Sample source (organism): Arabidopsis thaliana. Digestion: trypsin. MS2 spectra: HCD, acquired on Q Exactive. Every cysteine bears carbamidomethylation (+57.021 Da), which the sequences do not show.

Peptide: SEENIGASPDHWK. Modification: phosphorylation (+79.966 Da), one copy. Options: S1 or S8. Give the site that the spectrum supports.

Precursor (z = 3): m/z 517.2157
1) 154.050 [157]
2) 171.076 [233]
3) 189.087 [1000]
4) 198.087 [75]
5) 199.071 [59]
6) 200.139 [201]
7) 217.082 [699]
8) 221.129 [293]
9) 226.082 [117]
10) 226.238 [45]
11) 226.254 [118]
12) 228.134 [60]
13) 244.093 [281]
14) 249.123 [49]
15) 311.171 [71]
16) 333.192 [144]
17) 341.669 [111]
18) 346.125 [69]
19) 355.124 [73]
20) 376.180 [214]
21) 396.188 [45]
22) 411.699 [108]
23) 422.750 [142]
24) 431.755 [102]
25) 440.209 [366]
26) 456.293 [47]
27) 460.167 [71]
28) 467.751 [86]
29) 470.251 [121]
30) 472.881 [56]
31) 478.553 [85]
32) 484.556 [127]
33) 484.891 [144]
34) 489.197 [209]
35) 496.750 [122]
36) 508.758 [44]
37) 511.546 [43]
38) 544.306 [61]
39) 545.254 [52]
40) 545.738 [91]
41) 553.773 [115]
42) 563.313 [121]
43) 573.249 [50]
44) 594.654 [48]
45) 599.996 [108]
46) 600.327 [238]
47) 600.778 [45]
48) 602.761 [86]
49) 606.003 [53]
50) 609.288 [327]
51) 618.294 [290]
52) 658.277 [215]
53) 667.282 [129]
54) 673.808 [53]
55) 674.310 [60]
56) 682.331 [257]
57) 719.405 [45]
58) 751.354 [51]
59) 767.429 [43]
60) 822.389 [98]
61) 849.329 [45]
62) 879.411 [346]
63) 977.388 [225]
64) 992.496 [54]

Take b2 at 217.082, y8++ at 489.197 and y8 at 977.388: this evidence fits S8 and not S1. The modification is assigned to S8: SEENIGAS[+79.9663]PDHWK.

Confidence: very strong
Peak identities: 189.09 a2, 199.07 b2-H2O, 200.14 internal NI-CO, 217.08 b2, 226.08 internal EN-H2O, 228.13 internal NI, 244.09 internal EN, 333.19 y2, 341.67 y5++, 346.13 b3, 376.18 y6-H3PO4++, 411.70 y7-H3PO4++, 440.21 y8-H3PO4++, 460.17 b4, 470.25 y3, 484.56 prec-H3PO4+++, 484.89 prec-H3PO4+++ 13C, 489.20 y8++, 496.75 y9-H3PO4++, 545.25 a5, 545.74 y9++, 553.77 y10-H3PO4++, 573.25 b5, 602.76 y10++, 618.29 y11-H3PO4++, 658.28 y11-H2O++, 667.28 y11++, 682.33 y5, 751.35 y6-H3PO4, 822.39 y7-H3PO4, 849.33 y6, 879.41 y8-H3PO4, 977.39 y8, 992.50 y9-H3PO4